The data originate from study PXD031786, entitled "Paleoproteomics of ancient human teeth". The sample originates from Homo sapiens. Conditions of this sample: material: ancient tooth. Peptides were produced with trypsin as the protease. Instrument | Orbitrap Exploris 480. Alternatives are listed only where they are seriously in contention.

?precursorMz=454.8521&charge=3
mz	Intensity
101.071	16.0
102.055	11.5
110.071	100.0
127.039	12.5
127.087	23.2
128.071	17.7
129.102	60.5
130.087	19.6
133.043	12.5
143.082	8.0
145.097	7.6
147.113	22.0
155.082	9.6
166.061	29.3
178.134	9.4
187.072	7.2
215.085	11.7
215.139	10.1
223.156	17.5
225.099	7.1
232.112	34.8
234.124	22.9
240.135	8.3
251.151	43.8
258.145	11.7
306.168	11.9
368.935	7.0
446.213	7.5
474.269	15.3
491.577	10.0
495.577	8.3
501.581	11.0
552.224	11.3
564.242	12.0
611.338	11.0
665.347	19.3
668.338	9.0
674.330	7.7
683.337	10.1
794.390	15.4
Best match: C(cam)VADESHAGC(cam)EK
Certainty: medium, 80%
Observed mass: 1361.534 Da
Marked peaks:
102.06  immonium E
110.07  immonium H
129.10  y(1)-H2O
130.09  y(1)-NH3
133.04  a(1)
147.11  y(1)
232.11  a(2)
258.15  y(2)-H2O
552.22  y(10)²⁺
564.24  y(5)